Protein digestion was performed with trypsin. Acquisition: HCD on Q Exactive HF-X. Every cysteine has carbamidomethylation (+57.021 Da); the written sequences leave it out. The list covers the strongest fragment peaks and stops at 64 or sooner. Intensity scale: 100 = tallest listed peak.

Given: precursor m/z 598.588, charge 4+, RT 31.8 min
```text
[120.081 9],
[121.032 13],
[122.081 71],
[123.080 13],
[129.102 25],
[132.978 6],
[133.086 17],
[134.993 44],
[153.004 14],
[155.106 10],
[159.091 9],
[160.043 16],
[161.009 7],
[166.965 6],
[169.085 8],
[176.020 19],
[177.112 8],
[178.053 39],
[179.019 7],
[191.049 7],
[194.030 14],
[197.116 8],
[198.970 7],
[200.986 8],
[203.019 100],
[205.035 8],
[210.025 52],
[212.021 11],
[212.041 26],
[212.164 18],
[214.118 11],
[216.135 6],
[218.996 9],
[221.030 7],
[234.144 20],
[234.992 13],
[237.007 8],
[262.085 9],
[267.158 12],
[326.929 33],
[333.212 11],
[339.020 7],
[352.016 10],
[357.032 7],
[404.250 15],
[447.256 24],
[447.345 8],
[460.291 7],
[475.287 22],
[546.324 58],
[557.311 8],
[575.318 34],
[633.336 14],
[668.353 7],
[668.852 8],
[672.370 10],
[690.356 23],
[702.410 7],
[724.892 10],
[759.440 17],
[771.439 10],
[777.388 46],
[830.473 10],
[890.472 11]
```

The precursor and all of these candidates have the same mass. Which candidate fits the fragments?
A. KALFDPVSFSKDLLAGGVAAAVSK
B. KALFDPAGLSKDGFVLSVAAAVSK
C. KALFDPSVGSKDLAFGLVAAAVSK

Chosen: A (KALFDPVSFSKDLLAGGVAAAVSK). Matched fragment ions of the b and y series: 14 for A, 9 for B and 8 for C.

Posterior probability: 99%
Peak identities:
- 120.081: imm(F)
- 129.102: y1-H2O
- 214.118: int GGV
- 216.135: y2-H2O
- 234.144: y2
- 333.212: y3
- 404.250: y4
- 460.291: b4
- 475.287: y5
- 546.324: y6
- 557.311: b5-H2O
- 575.318: b5
- 668.353: b12++
- 668.852: b12++ isotope
- 672.370: b6
- 702.410: y8
- 724.892: b13++
- 759.440: y9
- 771.439: b7
- 830.473: y10